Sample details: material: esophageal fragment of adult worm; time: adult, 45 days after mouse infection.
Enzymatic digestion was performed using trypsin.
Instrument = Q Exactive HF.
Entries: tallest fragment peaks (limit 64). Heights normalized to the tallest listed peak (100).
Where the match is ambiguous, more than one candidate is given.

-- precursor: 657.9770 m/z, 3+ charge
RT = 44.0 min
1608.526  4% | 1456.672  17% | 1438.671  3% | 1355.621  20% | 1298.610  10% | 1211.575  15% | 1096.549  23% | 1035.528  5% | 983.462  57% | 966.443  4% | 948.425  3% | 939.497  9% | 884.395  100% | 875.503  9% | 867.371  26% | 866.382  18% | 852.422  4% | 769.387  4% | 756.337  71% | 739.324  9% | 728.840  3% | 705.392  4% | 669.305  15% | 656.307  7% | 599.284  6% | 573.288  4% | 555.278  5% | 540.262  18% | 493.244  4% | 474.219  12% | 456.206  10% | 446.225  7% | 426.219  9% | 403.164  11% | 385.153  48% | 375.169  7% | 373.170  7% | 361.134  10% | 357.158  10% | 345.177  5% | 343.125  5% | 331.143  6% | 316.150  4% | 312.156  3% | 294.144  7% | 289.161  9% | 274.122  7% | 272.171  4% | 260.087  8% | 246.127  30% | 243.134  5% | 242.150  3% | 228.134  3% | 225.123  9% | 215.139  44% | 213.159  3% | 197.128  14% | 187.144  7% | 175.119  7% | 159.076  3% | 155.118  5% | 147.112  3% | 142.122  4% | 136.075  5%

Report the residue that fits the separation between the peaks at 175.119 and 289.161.
The match is asparagine (N): gap 114.042, residue mass 114.043.

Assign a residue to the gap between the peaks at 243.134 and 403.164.
Gap: 160.030 | Match: cysteine (C) with carbamidomethylation | Residue mass: 160.031

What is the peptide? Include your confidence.
ELC[+57.0215]LTGSDLVQSENHNR (almost certain)

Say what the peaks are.
int TG = 159.08 | y1 = 175.12 | int LV = 213.16 | a2 = 215.14 | b2-H2O = 225.12 | int VQ = 228.13 | b2 = 243.13 | int LC[+57.0215]-CO = 246.13 | int GSD = 260.09 | int LC[+57.0215] = 274.12 | y2 = 289.16 | int SDL = 316.15 | int TGSD = 361.13 | int GSDL = 373.17 | a3 = 375.17 | b3-H2O = 385.15 | b3 = 403.16 | y3 = 426.22 | y4 = 540.26 | b5-H2O = 599.28 | b6-H2O = 656.31 | y5 = 669.31 | y13++ = 728.84 | y6 = 756.34 | y7-H2O = 866.38 | y7-NH3 = 867.37 | y7 = 884.40 | y8-NH3 = 966.44 | y8 = 983.46 | y9 = 1096.55 | y10 = 1211.58 | y11 = 1298.61 | y12 = 1355.62 | y13-H2O = 1438.67 | y13 = 1456.67

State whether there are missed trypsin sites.
None.